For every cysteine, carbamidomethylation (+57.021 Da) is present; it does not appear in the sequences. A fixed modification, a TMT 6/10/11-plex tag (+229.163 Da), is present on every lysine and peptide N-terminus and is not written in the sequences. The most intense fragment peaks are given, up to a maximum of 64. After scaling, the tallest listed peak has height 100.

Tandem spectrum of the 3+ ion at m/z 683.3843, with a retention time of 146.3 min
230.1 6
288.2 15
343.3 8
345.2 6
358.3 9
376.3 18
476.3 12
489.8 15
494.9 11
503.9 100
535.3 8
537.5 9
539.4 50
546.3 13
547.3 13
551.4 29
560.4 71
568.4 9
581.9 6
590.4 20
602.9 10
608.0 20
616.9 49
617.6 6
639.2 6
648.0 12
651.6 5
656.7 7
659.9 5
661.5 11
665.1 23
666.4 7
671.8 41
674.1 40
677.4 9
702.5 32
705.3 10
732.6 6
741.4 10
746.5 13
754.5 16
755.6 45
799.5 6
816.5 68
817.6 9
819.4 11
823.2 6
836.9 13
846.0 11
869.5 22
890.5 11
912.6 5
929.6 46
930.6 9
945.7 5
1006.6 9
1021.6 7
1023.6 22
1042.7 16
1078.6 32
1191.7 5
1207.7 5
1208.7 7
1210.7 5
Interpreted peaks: 358.3 = b1 | 376.3 = y1 | 494.9 = b6-H2O^2 | 503.9 = b6^2 | 539.4 = y2 | 551.4 = b3-NH3 or b7-H2O^2 | 560.4 = b7^2 | 568.4 = b3 | 590.4 = y7^2 | 608.0 = b8-H2O^2 | 616.9 = b8^2 | 648.0 = y8^2 | 665.1 = b9-H2O^2 | 674.1 = b9^2 | 677.4 = precursor-H2O^3 | 702.5 = y3 | 741.4 = y9^2 | 746.5 = b10-H2O^2 | 754.5 = b4 | 755.6 = b10^2 | 799.5 = y4-NH3 | 816.5 = y4 | 817.6 = y4+i | 836.9 = b11^2 | 846.0 = y11^2 | 869.5 = b5 | 912.6 = y5-NH3 | 929.6 = y5 | 930.6 = y5+i | 1006.6 = b6 | 1042.7 = y6
Interpretation: QPLWN(deam)HLLNYYK
How sure: almost certain, 99%
Lower-ranked matches: none close
Precursor error: +0.7 ppm
Intensity explained: 70%
Cleavages seen: 10 of 11
Species: Homo sapiens
Measured neutral mass: 2047.131 Da
Residues the ladder does not order: P2-L3

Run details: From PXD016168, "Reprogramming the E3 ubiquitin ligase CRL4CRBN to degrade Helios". Sample organism: Homo sapiens. Conditions of this sample: run type: fraction series; strain: Jurkat; material: cells; health: T-cell acute lymphoblastic leukemia cell line; time: 4 hours; tmt channels: vehicle (DMSO) x3, ALV1 1 µM, ALV2 1 µM; fraction: 22. Proteolysis was carried out with trypsin. Spectra were recorded on Orbitrap Fusion Lumos using CID fragmentation. Fragment m/z values are accurate only to about 0.5.